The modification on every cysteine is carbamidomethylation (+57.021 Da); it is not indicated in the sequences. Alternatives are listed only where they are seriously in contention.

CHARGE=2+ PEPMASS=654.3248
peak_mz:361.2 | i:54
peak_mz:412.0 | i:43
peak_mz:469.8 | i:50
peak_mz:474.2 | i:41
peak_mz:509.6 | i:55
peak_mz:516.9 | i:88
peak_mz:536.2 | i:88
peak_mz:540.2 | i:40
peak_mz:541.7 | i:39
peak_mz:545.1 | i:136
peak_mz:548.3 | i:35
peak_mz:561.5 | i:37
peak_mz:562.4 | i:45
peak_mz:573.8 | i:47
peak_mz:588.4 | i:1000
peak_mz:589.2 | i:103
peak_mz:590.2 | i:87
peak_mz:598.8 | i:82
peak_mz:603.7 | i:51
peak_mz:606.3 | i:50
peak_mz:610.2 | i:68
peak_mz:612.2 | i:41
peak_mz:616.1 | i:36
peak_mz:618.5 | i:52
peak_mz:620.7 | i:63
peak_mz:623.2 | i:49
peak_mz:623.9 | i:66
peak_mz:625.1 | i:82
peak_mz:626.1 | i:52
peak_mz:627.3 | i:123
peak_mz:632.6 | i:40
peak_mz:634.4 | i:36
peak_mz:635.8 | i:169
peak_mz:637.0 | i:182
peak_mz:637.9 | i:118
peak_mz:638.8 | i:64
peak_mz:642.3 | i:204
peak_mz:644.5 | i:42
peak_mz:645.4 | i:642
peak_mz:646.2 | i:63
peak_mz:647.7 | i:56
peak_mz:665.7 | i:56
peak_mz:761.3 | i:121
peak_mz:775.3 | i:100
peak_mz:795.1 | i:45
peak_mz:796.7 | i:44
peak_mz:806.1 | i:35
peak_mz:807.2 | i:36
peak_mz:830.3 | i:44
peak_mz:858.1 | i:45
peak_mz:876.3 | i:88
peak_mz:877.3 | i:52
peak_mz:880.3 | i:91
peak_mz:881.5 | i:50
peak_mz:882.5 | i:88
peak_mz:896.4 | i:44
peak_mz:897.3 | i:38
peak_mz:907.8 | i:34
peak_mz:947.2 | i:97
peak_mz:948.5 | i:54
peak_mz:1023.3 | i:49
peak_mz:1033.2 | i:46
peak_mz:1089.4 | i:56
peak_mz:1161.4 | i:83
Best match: AFAAADSFDHKK [99%]
Modified residues: none
Molecular formula: C59H86N16O18
Precursor error: +3.4 ppm
Explained intensity: 27%
Bond coverage: 7 of 11
Neutral mass: 1306.635 Da
Peptide ends: one end was not made by the enzyme
Stretches of unproven order: A1-F2, S7-D9
Identified fragments:
b(4): 361.2
y(3): 412.0
y(10)-H2O++: 536.2
y(10)++: 545.1
b(7)-H2O: 616.1
parent-H2O++: 645.4
y(6): 761.3
y(7): 876.3
y(7) isotope: 877.3
b(9): 896.4
y(8): 947.2
b(10): 1033.2
y(10): 1089.4
b(11): 1161.4

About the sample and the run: The proteins were cleaved with trypsin. Precursor fragmentation: CID. Fragment tolerance: 0.5 m/z.